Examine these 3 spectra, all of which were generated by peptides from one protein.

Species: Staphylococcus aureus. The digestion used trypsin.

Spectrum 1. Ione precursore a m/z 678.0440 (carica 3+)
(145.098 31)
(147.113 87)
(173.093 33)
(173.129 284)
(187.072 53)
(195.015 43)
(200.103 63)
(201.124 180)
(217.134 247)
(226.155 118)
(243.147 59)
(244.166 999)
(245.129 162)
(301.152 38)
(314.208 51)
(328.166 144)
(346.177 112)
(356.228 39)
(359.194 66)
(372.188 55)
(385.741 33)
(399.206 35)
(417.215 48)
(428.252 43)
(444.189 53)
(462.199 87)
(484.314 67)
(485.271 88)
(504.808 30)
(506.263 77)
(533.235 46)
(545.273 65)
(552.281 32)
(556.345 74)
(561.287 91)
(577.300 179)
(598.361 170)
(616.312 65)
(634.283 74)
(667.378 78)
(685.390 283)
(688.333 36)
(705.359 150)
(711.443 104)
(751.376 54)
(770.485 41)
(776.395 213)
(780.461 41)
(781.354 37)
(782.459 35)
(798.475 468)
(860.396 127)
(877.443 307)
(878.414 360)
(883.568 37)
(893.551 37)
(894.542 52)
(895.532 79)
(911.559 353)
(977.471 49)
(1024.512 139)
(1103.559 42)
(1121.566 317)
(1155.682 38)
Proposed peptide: SLINKEILPFTAQAFDPK (firm)
Fragment ions: 145.098 -> internal TA-CO, 147.113 -> y1, 173.093 -> internal TA, 173.129 -> a2, 200.103 -> internal AQ, 201.124 -> b2, 217.134 -> internal PF-CO, 226.155 -> y2-H2O, 243.147 -> internal NK, 244.166 -> y2, 245.129 -> internal PF, 301.152 -> internal TAQ, 314.208 -> b3, 328.166 -> internal PFT-H2O, 346.177 -> internal PFT, 356.228 -> internal INK, 359.194 -> y3, 372.188 -> internal NKE, 417.215 -> internal PFTA, 428.252 -> b4, 462.199 -> internal QAFD, 484.314 -> internal KEIL, 485.271 -> internal INKE, 504.808 -> b9++, 506.263 -> y4, 545.273 -> internal PFTAQ, 552.281 -> y10-H2O++, 556.345 -> b5, 561.287 -> y10++, 577.300 -> y5, 616.312 -> internal PFTAQA, 667.378 -> b6-H2O, 685.390 -> b6, 688.333 -> y6-NH3, 705.359 -> y6, 770.485 -> a7, 776.395 -> y7, 780.461 -> b7-H2O, 798.475 -> b7, 877.443 -> y8, 883.568 -> a8, 893.551 -> b8-H2O, 911.559 -> b8, 1024.512 -> y9, 1103.559 -> y10-H2O, 1121.566 -> y10, 1155.682 -> b10

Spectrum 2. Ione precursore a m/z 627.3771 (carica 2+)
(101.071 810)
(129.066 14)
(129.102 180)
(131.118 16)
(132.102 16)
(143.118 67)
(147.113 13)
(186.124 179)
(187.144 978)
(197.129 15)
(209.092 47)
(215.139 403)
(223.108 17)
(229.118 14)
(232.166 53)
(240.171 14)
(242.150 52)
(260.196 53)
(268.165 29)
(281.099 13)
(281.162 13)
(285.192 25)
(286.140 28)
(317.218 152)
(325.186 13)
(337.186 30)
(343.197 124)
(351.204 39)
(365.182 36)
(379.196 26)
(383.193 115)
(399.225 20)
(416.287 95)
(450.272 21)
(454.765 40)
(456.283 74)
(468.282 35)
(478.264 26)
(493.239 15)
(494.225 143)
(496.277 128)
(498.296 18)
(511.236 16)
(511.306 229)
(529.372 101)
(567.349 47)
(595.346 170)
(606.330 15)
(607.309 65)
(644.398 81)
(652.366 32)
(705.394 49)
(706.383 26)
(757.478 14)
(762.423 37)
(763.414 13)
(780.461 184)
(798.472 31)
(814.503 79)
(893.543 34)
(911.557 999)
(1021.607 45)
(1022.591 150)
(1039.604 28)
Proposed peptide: TLQPGLDLVGKI (firm)
Fragment ions: 101.071 -> immonium Q, 132.102 -> y1, 186.124 -> internal GK, 187.144 -> a2, 197.129 -> b2-H2O, 215.139 -> b2, 229.118 -> internal LD, 242.150 -> internal LQ, 260.196 -> y2, 268.165 -> internal PGL, 285.192 -> internal VGK, 286.140 -> internal GLD, 317.218 -> y3, 325.186 -> b3-H2O, 343.197 -> b3, 383.193 -> internal PGLD, 399.225 -> internal GLDL, 416.287 -> y4, 456.283 -> y9++, 496.277 -> internal PGLDL, 511.306 -> y10-H2O++, 529.372 -> y5, 595.346 -> internal PGLDLV, 644.398 -> y6, 757.478 -> y7, 814.503 -> y8, 893.543 -> y9-H2O, 911.557 -> y9, 1021.607 -> y10-H2O, 1022.591 -> y10-NH3, 1039.604 -> y10

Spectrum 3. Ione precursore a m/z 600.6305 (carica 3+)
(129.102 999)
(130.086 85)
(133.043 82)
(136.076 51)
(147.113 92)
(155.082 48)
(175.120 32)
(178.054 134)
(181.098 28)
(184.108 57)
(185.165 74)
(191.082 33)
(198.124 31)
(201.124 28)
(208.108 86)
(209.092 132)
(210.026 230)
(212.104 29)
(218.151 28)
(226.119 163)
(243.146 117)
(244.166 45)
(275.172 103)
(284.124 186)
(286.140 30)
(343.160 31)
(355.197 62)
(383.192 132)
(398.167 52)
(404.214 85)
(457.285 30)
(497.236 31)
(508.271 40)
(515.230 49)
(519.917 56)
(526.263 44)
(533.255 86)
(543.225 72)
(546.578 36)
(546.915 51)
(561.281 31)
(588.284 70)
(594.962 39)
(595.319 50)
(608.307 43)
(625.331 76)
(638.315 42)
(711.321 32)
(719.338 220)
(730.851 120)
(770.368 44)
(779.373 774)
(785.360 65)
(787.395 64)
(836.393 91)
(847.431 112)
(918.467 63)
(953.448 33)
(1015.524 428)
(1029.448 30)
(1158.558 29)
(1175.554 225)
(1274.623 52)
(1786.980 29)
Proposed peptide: KNPGEVC[Carbamidomethyl]PAKWEEGAK (firm)
Fragment ions: 129.102 -> y1-H2O, 130.086 -> y1-NH3, 133.043 -> immonium C(cam), 147.113 -> y1, 155.082 -> internal PG, 184.108 -> internal NP-CO, 201.124 -> y2-NH3, 212.104 -> internal NP, 218.151 -> y2, 226.119 -> b2-NH3, 243.146 -> b2, 275.172 -> y3, 284.124 -> internal PGE, 286.140 -> internal GEV, 383.192 -> internal PGEV, 398.167 -> internal NPGE, 404.214 -> y4, 519.917 -> y14+++, 526.263 -> b5, 533.255 -> y5, 543.225 -> internal PGEVC[Carbamidomethyl], 588.284 -> y10++, 594.962 -> precursor-NH3+++, 608.307 -> b6-NH3, 625.331 -> b6, 719.338 -> y6, 730.851 -> y13++, 770.368 -> y14-H2O++, 779.373 -> y14++, 785.360 -> b7, 836.393 -> y15++, 847.431 -> y7, 918.467 -> y8, 953.448 -> b9, 1015.524 -> y9, 1175.554 -> y10, 1274.623 -> y11

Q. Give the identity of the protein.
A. Alkyl hydroperoxide reductase C (ahpC, P0A0B5).

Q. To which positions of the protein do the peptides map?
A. SLINKEILPFTAQAFDPK (2-19), KNPGEVCPAKWEEGAK (162-177), TLQPGLDLVGKI (178-189).

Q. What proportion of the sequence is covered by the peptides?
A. Sequence coverage: 46/189 residues, 24%.